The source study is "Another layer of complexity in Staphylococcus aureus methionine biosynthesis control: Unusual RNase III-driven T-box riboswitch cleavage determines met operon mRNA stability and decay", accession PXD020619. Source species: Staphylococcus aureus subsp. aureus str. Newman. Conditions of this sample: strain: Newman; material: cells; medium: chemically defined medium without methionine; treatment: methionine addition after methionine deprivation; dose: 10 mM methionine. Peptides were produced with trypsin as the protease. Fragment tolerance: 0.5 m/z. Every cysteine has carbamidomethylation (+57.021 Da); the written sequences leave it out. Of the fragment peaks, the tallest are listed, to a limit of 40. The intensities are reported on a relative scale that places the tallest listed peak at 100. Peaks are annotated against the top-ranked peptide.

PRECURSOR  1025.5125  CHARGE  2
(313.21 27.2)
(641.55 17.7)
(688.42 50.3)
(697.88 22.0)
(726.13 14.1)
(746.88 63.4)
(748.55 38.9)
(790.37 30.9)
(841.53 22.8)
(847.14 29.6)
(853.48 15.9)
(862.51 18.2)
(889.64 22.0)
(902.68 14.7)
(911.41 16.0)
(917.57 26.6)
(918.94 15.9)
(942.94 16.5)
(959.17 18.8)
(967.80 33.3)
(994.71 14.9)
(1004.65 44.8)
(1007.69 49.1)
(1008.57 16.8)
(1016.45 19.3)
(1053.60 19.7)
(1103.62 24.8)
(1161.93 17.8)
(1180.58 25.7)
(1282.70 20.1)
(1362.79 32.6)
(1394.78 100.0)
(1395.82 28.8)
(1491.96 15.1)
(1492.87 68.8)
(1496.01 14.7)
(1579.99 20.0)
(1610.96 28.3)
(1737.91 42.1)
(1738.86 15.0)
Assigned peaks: 313.21 -> y2 +QR[Label:13C(6)15N(4)], 688.42 -> y5 +FLD, 917.57 -> y7 +ND, 1053.60 -> y8 +K[Label:13C(6)15N(2)], 1282.70 -> y10 +ND, 1395.82 -> y11 +I, 1492.87 -> y12 +P, 746.88 -> y12 2+, 1579.99 -> y13 +S, 790.37 -> y13 2+, 847.14 -> y14 2+ +L, 911.41 -> y15 2+ +E, 1362.79 -> b12, 1737.91 -> b15 +FLD, 902.68 -> y15-H2O 2+, 959.17 -> y16-H2O 2+, 1491.96 -> b13-H2O, 1016.45 -> precursor-H2O 2+, 1738.86 -> b15 isotope
Matches: {"DLELSPINDK[Label:13C(6)15N(2)]NDFLDQR[Label:13C(6)15N(4)]": 0.99}
Formula: C75[13C]12H138N18[15N]6O32; Explained intensity: 49%; Protein: Uncharacterized protein (NWMN_0925, A0A0H3K807); Location: 310-326; Species: Staphylococcus aureus; Neutral mass: 2049.010 Da; Residues the ladder does not order: D1-L2, N8-D9, N11-D12, F13-D15, Q16-R17